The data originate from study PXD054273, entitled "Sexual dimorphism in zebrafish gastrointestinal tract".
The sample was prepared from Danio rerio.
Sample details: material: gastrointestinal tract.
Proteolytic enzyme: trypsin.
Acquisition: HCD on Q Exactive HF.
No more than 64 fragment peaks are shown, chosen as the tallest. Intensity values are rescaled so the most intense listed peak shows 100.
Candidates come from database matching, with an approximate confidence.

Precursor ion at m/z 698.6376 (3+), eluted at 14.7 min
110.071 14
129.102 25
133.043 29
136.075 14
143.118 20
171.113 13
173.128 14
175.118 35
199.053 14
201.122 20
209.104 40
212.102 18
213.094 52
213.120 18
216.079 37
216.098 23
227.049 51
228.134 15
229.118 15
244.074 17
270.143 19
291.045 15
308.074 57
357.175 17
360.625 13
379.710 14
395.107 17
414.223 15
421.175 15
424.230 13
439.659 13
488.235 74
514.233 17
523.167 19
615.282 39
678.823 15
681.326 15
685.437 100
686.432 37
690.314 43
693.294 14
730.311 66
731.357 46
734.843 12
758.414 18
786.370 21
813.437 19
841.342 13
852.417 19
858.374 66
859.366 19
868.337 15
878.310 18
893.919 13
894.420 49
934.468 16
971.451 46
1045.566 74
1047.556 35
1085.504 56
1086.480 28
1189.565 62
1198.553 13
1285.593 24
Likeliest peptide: C(+57.02)M(+15.99)SQSQASLNLQDTHSDR
Reliability: near certain
Error: +0.4 ppm
Matched intensity: 35%
Bonds covered: 13 of 17
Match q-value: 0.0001
Protein: Amine oxidase (aoc2, A0A8M1N4I9)
Protein positions: 34-51
Observed mass: 2092.891 Da
Order not shown by the fragments: C1-M2, S5-Q6, S8-L9, S16-D17
Ion assignments: {"110.071": "imm. H", "133.043": "a(1)", "175.118": "y(1)", "244.074": "b(2)-CH4SO", "308.074": "b(2)", "357.175": "internal-LQD", "395.107": "b(3)", "421.175": "y(7)-NH3²⁺", "514.233": "y(4)", "523.167": "b(4)", "615.282": "y(5)", "678.823": "y(12)²⁺", "730.311": "y(6)", "786.370": "y(14)²⁺", "841.342": "y(7)-NH3", "858.374": "y(7)", "859.366": "b(15)²⁺", "878.310": "b(8)-H2O", "893.919": "y(16)²⁺", "971.451": "y(8)", "1085.504": "y(9)", "1285.593": "y(11)"}